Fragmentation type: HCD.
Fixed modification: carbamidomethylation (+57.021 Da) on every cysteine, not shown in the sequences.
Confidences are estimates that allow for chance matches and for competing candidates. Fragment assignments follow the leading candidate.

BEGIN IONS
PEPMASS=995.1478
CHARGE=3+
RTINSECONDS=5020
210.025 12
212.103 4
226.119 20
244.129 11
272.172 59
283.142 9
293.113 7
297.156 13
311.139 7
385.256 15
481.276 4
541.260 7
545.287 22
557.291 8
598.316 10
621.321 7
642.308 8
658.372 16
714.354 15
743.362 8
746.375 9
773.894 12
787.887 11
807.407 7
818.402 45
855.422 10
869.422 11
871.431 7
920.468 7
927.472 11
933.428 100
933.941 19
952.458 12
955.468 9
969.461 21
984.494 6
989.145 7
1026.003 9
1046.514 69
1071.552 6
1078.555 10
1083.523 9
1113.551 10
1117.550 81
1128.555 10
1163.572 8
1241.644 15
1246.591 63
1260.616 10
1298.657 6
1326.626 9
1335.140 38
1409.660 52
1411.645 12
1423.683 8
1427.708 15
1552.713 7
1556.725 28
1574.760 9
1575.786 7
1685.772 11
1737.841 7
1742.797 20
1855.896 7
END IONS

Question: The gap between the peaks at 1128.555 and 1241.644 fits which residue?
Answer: The observed gap, 113.089, agrees with the residue mass of leucine or isoleucine (L/I), 113.084.

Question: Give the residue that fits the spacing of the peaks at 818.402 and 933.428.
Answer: Spacing 115.026 -> aspartate (D), residue mass 115.027.

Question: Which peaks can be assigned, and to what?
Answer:
y2 +PR	272.172
y3 +I	385.256
y4 +C	545.287
y5 +L	658.372
y6 +C	818.402
y7 +D	933.428
y8 +L	1046.514
y9 +A	1117.550
y10 +E	1246.591
y11 +Y	1409.660
y12 +F	1556.725
y13 +E	1685.772
y14 +G	1742.797
y15 +L	1855.896
y22^2+	1335.140
b5	541.260
b6 +T	642.308
b7 +T	743.362
b10 +KEQ	1128.555
b11 +L	1241.644
b11^2+	621.321
b12 +G	1298.657
b13 +E	1427.708
b13^2+	714.354
b14 +F	1574.760
b14^2+	787.887
b15 +Y	1737.841
b15^2+	869.422
b16^2+ +E	933.941
b17^2+ +A	969.461
b18^2+ +L	1026.003
b19^2+ +D	1083.523
y22-NH3^2+	1326.626
b3-H2O	297.156
p-H2O^3+	989.145
int. DK	244.129
int. FY-CO	283.142
int. YE	293.113
int. FY	311.139
int. PETTK	557.291

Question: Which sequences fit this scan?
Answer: ADKPETTKEQLGEFYEALDCLCIPR (0.99)

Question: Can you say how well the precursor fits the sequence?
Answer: The calculated m/z equals 995.1440; accordingly, the error equals +3.8 ppm.

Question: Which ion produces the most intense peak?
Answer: m/z 933.428 corresponds to y7, i.e. the last 7 residues (DCLCIPR), charge 1+.